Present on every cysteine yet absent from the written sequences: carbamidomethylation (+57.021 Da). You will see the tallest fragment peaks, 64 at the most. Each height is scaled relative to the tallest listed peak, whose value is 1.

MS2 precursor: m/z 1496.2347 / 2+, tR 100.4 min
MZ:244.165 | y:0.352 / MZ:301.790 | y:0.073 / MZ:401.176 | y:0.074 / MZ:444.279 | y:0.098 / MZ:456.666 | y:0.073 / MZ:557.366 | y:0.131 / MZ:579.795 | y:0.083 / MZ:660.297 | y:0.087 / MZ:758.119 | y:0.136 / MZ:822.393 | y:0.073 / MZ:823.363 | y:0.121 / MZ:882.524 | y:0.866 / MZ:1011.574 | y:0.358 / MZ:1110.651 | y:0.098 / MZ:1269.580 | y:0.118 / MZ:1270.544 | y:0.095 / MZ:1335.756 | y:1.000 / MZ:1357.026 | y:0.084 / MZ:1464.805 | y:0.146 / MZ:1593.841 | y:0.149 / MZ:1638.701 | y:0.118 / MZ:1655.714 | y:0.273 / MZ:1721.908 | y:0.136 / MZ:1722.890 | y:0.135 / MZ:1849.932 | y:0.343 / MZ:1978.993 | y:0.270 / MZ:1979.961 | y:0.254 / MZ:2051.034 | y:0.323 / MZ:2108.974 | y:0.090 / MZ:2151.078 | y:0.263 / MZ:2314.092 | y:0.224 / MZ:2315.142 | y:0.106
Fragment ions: y2 = 244.17, b4 = 401.18, y4 = 444.28, y5 = 557.37, b6-NH3 = 660.30, b7-H2O = 822.39, b7-NH3 = 823.36, y8 = 882.52, y9 = 1011.57, y10 = 1110.65, b12 = 1269.58, y12 = 1335.76, y13 = 1464.81, y14 = 1593.84, b15-NH3 = 1638.70, b15 = 1655.71, y15 = 1721.91, y17 = 1849.93, y18 = 1978.99, b19 = 2108.97, y20 = 2151.08
First choice: NTQGYLYTAEGAQEEPQVEPLDLSLPK selected as M+1 (confidence 90%)
Mods: none
Calculated monoisotopic mass: 2989.4557 Da
Matched intensity: 77%
From protein: Zinc finger E-box-binding homeobox 1 (ZEB1, P37275)
Organism: Homo sapiens
Neutral mass: 2990.455 Da (M+1 peak)

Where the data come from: Taxonomy: Homo sapiens. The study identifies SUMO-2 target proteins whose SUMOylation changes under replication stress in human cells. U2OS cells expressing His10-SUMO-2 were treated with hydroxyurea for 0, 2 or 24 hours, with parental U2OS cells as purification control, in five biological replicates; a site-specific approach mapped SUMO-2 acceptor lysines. Protease: trypsin. Precursors were fragmented using HCD.